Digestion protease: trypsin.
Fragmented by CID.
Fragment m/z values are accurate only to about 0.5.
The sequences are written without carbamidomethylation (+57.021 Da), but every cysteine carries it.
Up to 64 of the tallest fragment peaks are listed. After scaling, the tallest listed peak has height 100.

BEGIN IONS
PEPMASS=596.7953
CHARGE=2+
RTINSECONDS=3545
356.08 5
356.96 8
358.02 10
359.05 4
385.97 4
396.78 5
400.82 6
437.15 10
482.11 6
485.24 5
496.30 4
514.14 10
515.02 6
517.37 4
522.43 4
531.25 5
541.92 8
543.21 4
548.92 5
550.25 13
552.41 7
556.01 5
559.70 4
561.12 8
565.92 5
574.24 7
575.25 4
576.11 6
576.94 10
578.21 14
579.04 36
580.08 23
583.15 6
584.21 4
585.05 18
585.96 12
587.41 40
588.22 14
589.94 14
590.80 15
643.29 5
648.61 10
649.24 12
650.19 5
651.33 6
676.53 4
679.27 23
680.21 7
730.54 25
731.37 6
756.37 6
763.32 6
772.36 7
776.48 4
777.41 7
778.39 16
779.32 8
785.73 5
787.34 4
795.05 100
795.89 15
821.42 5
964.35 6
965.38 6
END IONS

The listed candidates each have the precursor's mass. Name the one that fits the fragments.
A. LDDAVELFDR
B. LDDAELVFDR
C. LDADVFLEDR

(A)

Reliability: firm
Annotation: y3 (437.15) | y4 (550.25) | y5 (679.27) | y6 (778.39) | y8 (964.35) | b5 (514.14) | b6 (643.29) | b7 (756.37) | parent-H2O 2+ (587.41) | y5 13C (680.21) | y6 13C (779.32)